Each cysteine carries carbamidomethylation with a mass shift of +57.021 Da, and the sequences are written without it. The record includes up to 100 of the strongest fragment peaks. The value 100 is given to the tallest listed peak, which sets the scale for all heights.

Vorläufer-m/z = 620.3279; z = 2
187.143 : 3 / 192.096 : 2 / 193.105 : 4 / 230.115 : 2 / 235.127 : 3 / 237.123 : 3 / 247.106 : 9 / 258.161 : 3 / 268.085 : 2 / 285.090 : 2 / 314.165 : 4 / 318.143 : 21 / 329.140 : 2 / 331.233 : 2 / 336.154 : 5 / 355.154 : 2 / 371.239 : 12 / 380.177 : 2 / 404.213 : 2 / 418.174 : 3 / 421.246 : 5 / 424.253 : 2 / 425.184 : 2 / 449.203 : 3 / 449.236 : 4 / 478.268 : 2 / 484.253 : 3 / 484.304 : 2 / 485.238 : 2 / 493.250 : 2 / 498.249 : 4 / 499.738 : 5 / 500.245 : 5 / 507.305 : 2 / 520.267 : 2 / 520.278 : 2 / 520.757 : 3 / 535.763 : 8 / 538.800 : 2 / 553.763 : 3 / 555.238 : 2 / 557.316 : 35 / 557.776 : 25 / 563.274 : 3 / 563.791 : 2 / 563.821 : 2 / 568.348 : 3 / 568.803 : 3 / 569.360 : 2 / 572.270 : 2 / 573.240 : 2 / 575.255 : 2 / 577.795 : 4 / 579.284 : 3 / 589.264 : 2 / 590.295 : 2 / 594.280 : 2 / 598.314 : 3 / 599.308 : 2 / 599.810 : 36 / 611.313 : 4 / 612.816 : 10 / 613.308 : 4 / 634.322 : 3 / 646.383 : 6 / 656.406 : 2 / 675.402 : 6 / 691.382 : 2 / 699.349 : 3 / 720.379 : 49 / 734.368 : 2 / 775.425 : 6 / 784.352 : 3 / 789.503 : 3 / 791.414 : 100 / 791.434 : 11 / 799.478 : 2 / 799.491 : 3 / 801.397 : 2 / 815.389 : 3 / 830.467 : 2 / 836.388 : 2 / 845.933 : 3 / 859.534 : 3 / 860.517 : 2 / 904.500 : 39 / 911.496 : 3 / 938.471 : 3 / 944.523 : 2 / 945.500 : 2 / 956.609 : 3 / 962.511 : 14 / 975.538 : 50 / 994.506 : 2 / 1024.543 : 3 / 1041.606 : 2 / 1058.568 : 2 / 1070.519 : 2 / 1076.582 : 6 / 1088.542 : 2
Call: YTAIAYWVPR
Certainty: firm
PTMs: none; Monoisotopic mass: 1238.6448 Da; Backbone bonds with an ion: 7 of 9; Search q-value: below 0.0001; Taxon: Homo sapiens; Stretches of unproven order: V8-R10
What each peak is: 237.12 (a2), 247.11 (b2-H2O), 318.14 (b3-H2O), 336.15 (b3), 371.24 (y3), 449.24 (b4), 520.28 (b5), 538.80 (y9++), 557.32 (y4), 720.38 (y5), 791.41 (y6), 904.50 (y7), 975.54 (y8), 1058.57 (y9-H2O), 1076.58 (y9)

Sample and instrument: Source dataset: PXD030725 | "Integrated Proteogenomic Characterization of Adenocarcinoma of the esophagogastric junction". The sample was sourced from Homo sapiens. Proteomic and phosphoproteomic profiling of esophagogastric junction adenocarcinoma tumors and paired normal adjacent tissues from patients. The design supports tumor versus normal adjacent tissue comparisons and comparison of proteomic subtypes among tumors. Sample conditions: material: esophagogastric junction tissue. Proteins were subjected to digestion with trypsin. Instrument used: autoflex.